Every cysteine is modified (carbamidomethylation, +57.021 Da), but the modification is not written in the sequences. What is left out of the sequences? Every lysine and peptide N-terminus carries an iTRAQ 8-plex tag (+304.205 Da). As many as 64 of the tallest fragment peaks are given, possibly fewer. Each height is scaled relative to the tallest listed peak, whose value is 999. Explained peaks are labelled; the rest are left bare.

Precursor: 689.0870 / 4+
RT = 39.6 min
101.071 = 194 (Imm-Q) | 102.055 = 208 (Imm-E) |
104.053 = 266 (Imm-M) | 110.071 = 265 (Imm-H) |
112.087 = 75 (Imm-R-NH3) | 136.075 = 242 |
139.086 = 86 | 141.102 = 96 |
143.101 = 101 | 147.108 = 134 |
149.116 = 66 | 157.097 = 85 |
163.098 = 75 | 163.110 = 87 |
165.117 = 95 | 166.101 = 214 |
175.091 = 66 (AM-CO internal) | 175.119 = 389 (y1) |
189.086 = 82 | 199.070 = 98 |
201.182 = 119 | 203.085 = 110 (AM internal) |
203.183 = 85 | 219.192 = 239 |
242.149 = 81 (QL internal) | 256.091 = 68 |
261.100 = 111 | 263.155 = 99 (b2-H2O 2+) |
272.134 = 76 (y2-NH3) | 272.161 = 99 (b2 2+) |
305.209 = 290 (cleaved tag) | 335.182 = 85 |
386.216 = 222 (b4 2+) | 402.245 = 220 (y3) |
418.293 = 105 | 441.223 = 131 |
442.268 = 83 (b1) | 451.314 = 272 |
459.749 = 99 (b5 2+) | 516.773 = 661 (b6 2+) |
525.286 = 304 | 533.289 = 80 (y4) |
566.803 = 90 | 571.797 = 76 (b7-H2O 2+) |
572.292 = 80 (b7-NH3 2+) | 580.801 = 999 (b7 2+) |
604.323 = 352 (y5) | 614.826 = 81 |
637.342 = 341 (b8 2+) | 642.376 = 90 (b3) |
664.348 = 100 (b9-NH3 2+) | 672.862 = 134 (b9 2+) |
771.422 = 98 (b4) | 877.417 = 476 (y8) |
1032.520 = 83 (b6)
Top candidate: HTVEFNQLAMANSEGSEAMLNR
Chance of being right: 0.99
Modified residues: only the fixed ones; Molecular formula: C108[13C]7H185N34[15N]O39S2; Precursor error: -1.0 ppm; Intensity explained: 67%; Measured neutral mass: 2752.319 Da

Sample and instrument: The protein sample was treated with trypsin for digestion. MS/MS acquired on Q Exactive.